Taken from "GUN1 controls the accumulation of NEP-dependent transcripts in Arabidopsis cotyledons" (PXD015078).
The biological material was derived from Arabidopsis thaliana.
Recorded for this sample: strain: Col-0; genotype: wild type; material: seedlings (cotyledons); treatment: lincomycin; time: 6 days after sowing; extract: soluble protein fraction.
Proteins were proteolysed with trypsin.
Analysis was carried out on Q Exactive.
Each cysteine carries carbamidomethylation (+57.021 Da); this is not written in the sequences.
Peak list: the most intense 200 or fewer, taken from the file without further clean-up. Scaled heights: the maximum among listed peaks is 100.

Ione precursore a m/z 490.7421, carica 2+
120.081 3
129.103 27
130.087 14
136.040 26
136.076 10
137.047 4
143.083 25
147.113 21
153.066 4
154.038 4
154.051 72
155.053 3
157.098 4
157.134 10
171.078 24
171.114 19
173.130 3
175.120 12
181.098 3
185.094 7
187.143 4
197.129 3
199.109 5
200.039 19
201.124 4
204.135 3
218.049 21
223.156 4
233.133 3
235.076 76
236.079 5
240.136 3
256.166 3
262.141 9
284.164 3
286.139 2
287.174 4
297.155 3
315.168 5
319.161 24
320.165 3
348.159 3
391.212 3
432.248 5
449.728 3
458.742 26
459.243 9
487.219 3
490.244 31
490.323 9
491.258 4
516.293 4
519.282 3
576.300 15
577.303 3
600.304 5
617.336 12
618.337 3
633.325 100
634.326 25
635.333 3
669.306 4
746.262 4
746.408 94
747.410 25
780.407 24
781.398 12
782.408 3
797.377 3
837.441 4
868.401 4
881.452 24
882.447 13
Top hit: SM(+15.99)IGGSLGDK
Confidence in the match: 99%
Precursor mass error: +5.3 ppm; Neutral mass: 979.470 Da; Order not shown by the fragments: S1-M2
Peak annotations:
- y1, 147.11
- y2, 262.14
- y3, 319.16
- y4, 432.25
- y5, 519.28
- y6, 576.30
- y7, 633.33
- y8, 746.41
- b2, 235.08
- b3, 348.16
- y1-H2O, 129.10
- y1-NH3, 130.09
- b2-CH4SO, 171.08
- b3-CH4SO, 284.16
- parent-CH4SO²⁺, 458.74
- int IG, 171.11
- int SL-CO, 173.13
- int SL, 201.12
- int LGD, 286.14
- int IGGS, 315.17
- b2 13C, 236.08
- y3 13C, 320.17
- parent-CH4SO²⁺ 13C, 459.24
- y6 13C, 577.30
- y7 13C, 634.33
- y7 13C2, 635.33
- y8 13C, 747.41